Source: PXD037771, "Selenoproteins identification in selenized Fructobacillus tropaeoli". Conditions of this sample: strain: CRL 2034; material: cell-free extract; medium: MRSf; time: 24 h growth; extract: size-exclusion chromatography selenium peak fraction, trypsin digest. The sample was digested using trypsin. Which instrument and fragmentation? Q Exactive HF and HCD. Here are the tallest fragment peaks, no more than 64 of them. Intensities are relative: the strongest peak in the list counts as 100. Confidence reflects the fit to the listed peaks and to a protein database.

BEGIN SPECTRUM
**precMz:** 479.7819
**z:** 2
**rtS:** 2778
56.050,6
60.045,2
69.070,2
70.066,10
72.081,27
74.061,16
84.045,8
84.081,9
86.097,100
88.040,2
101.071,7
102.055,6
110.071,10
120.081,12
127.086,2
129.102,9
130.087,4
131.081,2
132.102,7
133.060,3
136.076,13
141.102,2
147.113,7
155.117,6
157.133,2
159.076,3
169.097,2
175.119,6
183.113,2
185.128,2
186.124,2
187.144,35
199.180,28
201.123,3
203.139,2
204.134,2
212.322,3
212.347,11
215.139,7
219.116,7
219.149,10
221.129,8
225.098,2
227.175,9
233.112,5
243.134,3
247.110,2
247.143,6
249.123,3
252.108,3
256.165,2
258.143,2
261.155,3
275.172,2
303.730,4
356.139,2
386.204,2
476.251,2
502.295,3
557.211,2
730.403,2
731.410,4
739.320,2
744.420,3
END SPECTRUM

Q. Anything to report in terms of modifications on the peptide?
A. No reportable modification.

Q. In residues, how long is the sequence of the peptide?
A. Peptide length = 8 residues.

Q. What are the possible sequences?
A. TILELQNK
Confidence: very high, 98%
Other contenders: none in contention

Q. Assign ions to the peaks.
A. 74.061 a1+, 84.045 immonium E-H2O, 84.081 immonium K-NH3, 86.097 immonium L/I, 101.071 immonium Q, 102.055 immonium E, 129.102 y1-H2O+, 130.087 y1-NH3+, 147.113 y1+, 187.144 a2+, 215.139 b2+, 261.155 y2+, 502.295 y4+, 744.420 y6+

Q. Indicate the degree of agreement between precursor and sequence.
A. Expected m/z 479.7820; deviation -0.3 ppm.